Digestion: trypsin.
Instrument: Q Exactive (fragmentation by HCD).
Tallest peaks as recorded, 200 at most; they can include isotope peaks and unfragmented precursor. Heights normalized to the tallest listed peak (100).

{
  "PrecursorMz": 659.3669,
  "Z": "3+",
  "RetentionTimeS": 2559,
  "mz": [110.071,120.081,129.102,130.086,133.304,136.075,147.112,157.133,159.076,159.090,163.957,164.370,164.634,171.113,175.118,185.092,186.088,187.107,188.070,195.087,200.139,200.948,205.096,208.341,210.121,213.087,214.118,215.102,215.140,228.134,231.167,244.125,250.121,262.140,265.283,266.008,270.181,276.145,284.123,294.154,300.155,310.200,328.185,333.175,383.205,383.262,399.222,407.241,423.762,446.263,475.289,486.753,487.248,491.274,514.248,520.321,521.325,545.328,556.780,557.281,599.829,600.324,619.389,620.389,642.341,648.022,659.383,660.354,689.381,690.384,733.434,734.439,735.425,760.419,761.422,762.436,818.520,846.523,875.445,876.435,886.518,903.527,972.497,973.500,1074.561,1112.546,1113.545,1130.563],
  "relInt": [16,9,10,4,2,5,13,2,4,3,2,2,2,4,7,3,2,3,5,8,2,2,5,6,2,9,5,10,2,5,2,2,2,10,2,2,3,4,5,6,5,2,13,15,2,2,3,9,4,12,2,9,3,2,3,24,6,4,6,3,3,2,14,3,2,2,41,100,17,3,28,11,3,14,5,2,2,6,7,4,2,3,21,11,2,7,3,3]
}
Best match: HGVLLVNLGTPDAPTSSAVK, 99%
Molecular formula: C87H146N24O28
Explained intensity: 52%
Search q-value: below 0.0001
Neutral mass: 1975.079 Da
Ion assignments:
110.07	Imm-H
129.10	y1-18
130.09	y1-17
147.11	y1
159.08	int. GT
171.11	int. LG
185.09	int. PD-28
195.09	b2
200.14	int. NL-28
213.09	int. PD
214.12	int. VN
228.13	int. NL
270.18	int. GVL
276.15	b3-18
284.12	int. PDA
294.15	b3
310.20	b6^2
383.26	int. GVLL
407.24	b4
423.76	b8^2
486.75	y10^2
491.27	y5
520.32	b5
521.33	b5 isotope
556.78	y12-18^2
557.28	y12-18^2 isotope
599.83	b12-18^2
619.39	b6
620.39	b6 isotope
689.38	y7
690.38	y7 isotope
733.43	b7
734.44	b7 isotope
760.42	y8
761.42	y8 isotope
818.52	a8
846.52	b8
875.45	y9
886.52	b9-17
903.53	b9
972.50	y10
973.50	y10 isotope
1112.55	y12-18
1113.55	y12-18 isotope
1130.56	y12